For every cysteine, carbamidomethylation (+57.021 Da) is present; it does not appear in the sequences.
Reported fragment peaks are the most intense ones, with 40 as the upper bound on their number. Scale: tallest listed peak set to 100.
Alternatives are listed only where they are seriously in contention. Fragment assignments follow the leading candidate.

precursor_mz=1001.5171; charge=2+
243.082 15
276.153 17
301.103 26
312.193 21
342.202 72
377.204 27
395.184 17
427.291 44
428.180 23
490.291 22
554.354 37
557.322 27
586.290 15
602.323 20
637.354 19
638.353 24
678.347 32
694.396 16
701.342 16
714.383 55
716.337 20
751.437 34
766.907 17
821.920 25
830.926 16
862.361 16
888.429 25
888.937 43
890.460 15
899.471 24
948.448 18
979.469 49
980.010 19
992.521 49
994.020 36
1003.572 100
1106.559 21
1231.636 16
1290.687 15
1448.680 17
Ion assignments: [(276.153, "y2"), (377.204, "y3"), (490.291, "y4"), (637.354, "y5"), (1231.636, "y10"), (1448.680, "y12"), (830.926, "y14²⁺"), (888.429, "y15²⁺"), (342.202, "b3"), (554.354, "b5"), (714.383, "b6"), (899.471, "b8"), (716.337, "y12-NH3²⁺"), (821.920, "y14-H2O²⁺"), (992.521, "p-H2O²⁺"), (888.937, "y15²⁺ iso1")]
Peptide: IIDIVCGQDHTLFLTEK (99%)
Calculated monoisotopic mass: 2001.0241 Da; Precursor mass error: -2.2 ppm; Share of listed intensity explained: 43%; Cleavages seen: 10 of 16; Observed mass: 2001.020 Da; Stretches of unproven order: I4-V5, D9-L12, E16-K17

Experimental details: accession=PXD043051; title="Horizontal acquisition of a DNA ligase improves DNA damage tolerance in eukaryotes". The sample derives from Adineta vaga. Sample conditions: material: whole animal soluble protein extract. Proteins were proteolysed with trypsin. The measurements were made on timsTOF Pro.